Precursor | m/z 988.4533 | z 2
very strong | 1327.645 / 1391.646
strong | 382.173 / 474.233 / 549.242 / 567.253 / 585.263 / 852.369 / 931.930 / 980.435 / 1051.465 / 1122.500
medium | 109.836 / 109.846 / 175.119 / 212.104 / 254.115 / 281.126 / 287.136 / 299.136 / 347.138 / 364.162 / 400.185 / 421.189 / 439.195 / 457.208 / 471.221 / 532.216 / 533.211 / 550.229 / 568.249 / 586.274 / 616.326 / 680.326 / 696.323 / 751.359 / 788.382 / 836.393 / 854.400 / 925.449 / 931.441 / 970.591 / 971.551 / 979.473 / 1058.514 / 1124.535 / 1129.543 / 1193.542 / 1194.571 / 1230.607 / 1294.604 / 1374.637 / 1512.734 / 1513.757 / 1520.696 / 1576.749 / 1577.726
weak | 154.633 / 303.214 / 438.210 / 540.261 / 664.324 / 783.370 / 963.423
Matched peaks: {"175.119": "y1 +R", "680.326": "y5", "852.369": "y7 +GD", "980.435": "y8 +Q", "1051.465": "y9 +A", "1122.500": "y10 +A", "1193.542": "y11 +A", "1294.604": "y12 +T", "1391.646": "y13 +P", "696.323": "y13^2+", "1576.749": "y15 +GQ", "931.441": "y18^2+ +PST", "212.104": "b3 +GGP", "299.136": "b4 +S", "400.185": "b5 +T", "457.208": "b6 +G", "585.263": "b7 +Q", "783.370": "b9 +PT", "854.400": "b10 +A", "925.449": "b11 +A", "1124.535": "b13 +AQ", "616.326": "y5-CH4SO", "1058.514": "y10-CH4SO", "1129.543": "y11-CH4SO", "1327.645": "y13-CH4SO", "1374.637": "y13-NH3", "664.324": "y13-CH4SO^2+", "751.359": "y14-H2O^2+", "1512.734": "y15-CH4SO", "281.126": "b4-H2O", "382.173": "b5-H2O", "439.195": "b6-H2O", "567.253": "b7-H2O", "836.393": "b10-H2O", "287.136": "int. TGQ", "471.221": "int. PSTGQ"}
First choice: GGPSTGQPTAAAQGDMM[Oxidation]QVR
ID confidence: 0.55
Competing matches: GGPSTGQPTAAAQGDM[Oxidation]MQVR (confidence 0.40)
Protein: 2-oxoglutarate synthase subunit KorA (korA, Q6M1B3)
Protein's organism: Methanococcus maripaludis

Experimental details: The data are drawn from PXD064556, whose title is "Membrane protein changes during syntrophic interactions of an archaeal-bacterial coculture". The study's record names Nitratidesulfovibrio vulgaris str. Hildenborough and Methanococcus maripaludis S2. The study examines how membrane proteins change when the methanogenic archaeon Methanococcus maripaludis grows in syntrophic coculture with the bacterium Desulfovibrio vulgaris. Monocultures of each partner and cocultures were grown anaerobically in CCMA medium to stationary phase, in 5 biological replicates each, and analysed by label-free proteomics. The proteins underwent trypsin digestion. Spectra were recorded on Orbitrap Exploris 480 using HCD fragmentation.